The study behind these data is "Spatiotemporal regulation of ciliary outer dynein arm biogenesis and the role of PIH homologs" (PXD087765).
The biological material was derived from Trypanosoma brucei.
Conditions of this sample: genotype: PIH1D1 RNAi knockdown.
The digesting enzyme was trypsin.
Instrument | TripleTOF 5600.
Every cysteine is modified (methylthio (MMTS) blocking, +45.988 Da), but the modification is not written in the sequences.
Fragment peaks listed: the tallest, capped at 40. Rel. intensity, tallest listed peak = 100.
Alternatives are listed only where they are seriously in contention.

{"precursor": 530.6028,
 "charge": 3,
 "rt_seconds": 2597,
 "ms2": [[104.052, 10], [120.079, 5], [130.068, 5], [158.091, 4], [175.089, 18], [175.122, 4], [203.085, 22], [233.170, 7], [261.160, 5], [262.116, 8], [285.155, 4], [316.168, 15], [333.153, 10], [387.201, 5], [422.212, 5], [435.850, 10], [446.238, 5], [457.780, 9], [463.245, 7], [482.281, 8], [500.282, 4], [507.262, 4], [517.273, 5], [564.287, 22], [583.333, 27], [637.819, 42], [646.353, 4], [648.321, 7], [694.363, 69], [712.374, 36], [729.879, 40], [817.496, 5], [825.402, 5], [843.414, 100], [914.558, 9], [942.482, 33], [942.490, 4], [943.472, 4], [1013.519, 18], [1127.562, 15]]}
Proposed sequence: MALFNAVMETGHIR (0.99)
Modifications: none; Mass error: +0.7 ppm; Bonds covered: 11 of 13; Source protein: 6-phosphofructo-2-kinase/fructose-2, 6-biphosphatase, putative (Tb07.27M11.980, Q57WN9); Location: 294-307; Precursor neutral mass: 1588.787 Da
Peak annotations: 843.414 = y7 | 694.363 = y12(2+) | 637.819 = y11(2+) | 729.879 = y13(2+) | 712.374 = y6 | 942.482 = y8 | 583.333 = y5 | 564.287 = y10(2+) | 203.085 = b2 | 1013.519 = y9 | 175.089 = a2 | 316.168 = b3 | 1127.562 = y10 | 333.153 = internal FNA | 104.052 = Imm-M | 262.116 = internal FN | 482.281 = y4 | 648.321 = b6 | 463.245 = y12(3+) | 261.160 = internal LF | 422.212 = y7(2+) | 120.079 = Imm-F | 446.238 = internal ALFN | 825.402 = y7-H2O | 507.262 = y9(2+) | 175.122 = y1 | 285.155 = internal NAV | 943.472 = y8+i | 158.091 = y1-NH3